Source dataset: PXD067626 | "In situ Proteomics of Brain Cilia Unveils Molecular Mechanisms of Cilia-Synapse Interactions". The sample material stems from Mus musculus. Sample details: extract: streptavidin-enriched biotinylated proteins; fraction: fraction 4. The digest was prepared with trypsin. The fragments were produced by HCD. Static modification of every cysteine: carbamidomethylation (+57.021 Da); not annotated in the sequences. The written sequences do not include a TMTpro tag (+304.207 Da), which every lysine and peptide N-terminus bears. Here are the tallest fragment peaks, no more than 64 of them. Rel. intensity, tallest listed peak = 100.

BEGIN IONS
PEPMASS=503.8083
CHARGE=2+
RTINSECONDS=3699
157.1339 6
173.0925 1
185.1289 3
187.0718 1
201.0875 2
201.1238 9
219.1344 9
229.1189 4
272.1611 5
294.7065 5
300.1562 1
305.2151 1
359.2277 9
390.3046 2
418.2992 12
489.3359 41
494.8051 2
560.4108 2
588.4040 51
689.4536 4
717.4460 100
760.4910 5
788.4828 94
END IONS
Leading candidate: LAVEALS, probability 98%
Molecular formula: C39[13C]7H80N8[15N]2O14 | Theoretical neutral mass: 1005.6031 Da | Mass error: -1.0 ppm | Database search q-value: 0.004 | Observed mass: 1005.602 Da | Termini: one end was not made by the enzyme | Residues the ladder does not order: L6-S7
Fragment matches: 219.13 [y2 +LS]; 418.30 [b1 +L]; 489.34 [b2 +A]; 588.40 [b3 +V]; 717.45 [b4 +E]; 788.48 [b5 +A]; 201.12 [y2-H2O]; 272.16 [y3-H2O]; 390.30 [a1]; 560.41 [a3]; 689.45 [a4]; 760.49 [a5]; 494.81 [precursor-H2O++]; 157.13 [internal AL-CO]; 173.09 [internal EA-CO]; 185.13 [internal AL]; 201.09 [internal EA]; 229.12 [internal VE]; 300.16 [internal AVE]; 305.22 [whole tag]